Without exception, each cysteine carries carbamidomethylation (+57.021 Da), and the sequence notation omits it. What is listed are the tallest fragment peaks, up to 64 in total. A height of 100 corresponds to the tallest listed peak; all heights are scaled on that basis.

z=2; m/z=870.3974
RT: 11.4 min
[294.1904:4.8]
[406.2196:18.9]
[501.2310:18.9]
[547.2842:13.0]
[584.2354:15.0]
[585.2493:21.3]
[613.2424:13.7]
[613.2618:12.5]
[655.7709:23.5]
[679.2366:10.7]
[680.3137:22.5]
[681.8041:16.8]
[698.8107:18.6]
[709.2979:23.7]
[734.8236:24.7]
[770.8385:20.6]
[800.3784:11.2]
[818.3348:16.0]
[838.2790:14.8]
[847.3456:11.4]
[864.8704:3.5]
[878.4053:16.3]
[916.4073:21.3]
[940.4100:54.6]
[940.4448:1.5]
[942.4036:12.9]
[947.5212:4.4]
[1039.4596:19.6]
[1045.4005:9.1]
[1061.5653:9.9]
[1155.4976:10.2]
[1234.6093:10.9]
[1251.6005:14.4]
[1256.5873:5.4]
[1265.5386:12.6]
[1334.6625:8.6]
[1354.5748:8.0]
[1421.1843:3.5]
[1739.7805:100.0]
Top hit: VTANDEAVDM[Oxidation]GPTEFK
ID confidence: 0.90
Modifications: oxidation on M10; Formula: C73H114N18O29S; Calculated monoisotopic mass: 1738.7720 Da; Error: +4.7 ppm; Matched intensity: 39%; Neutral mass: 1738.780 Da; Residues the ladder does not order: V1-A3, E6-A7, D9-K16
Matched peaks: 940.4100 (y(8)), 1039.4596 (y(9)), 1354.5748 (y(12)), 734.8236 (y(13)++), 501.2310 (b(5)), 800.3784 (b(8)), 613.2424 (b(6)-NH3), 1045.4005 (b(10)-NH3), 1739.7805 (precursor)

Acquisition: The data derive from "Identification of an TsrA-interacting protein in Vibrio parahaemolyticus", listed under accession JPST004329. The sample: organism: Vibrio parahaemolyticus; strain: RIMD2210633. Proteolytic enzyme: trypsin.